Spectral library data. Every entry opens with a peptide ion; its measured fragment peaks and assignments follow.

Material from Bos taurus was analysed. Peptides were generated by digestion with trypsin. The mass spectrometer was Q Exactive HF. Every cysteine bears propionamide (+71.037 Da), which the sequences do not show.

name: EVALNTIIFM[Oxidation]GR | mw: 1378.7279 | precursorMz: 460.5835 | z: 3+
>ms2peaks
102.055 -> 183 (a1)
120.080 -> 330 (imm. F)
129.103 -> 200
132.865 -> 173
143.118 -> 174
175.119 -> 204 (y1)
176.803 -> 172
183.114 -> 544
201.124 -> 198 (a2)
216.099 -> 402
216.123 -> 732
228.132 -> 187
232.138 -> 236 (y2)
246.133 -> 573
262.219 -> 173
288.204 -> 264
300.109 -> 152
300.153 -> 209 (b3)
303.550 -> 175
379.174 -> 280 (y3)
415.223 -> 199
462.246 -> 648 (y4-CH4SO)
486.344 -> 164
526.243 -> 633 (y4)
575.329 -> 999 (y5-CH4SO)
610.317 -> 285 (b6-H2O)
639.329 -> 795 (y5)
$$$$
Estimated confidence: 99%